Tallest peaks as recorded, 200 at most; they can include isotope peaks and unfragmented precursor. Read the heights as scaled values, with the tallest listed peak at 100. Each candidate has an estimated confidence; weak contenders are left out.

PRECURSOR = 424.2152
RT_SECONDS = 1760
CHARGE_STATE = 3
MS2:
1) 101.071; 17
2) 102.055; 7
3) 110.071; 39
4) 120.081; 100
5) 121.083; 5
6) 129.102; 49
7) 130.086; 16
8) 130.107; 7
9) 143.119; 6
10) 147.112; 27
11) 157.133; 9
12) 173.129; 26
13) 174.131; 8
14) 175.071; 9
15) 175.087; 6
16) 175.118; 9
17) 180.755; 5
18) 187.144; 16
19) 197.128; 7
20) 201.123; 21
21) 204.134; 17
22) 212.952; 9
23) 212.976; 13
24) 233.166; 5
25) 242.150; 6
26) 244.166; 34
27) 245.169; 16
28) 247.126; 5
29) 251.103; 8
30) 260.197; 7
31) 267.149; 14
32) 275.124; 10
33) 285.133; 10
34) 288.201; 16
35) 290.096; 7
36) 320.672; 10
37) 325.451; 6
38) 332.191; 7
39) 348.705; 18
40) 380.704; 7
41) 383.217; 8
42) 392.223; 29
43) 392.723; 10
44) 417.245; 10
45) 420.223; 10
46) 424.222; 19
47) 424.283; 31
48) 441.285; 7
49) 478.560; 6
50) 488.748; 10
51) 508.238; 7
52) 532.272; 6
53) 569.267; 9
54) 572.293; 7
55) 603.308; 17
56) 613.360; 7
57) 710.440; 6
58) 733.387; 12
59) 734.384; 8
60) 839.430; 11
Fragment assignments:
147.112: y1 +K
204.134: y2 +G
332.191: y3 +Q
532.272: y5 +AE
603.308: y6 +A
839.430: y8 +HV
420.223: y8^2
488.748: y9^2 +H
569.267: b4
285.133: b4^2
129.102: y1-18
130.086: y1-17
267.149: a2
242.150: int(VAA)
101.071: imm(Q)
102.055: imm(E)
110.071: imm(H)
120.081: imm(F)
121.083: imm(F) 13C
130.107: y1-18 13C
Putative peptide: FFHHVAAEQGK (0.99)
Modified residues: none
Calculated mass: 1269.6255 Da
Error: -1.3 ppm
Share of listed intensity explained: 46%
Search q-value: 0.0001
From protein: Proline dehydrogenase 1, mitochondrial (PRODH, Q148G5)
Location: 257-267
Precursor neutral mass: 1269.624 Da
Residues whose order the peaks leave open: A7-E8

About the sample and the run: Sample organism: Bos taurus. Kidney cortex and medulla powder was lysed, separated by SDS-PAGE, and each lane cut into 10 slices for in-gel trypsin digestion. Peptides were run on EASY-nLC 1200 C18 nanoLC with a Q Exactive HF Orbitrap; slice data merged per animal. The sample: strain: German Holstein; material: kidney cortex and medulla; medium: total mixed ration, 15% crude protein. The peptides result from digestion with trypsin. The instrument was Q Exactive HF.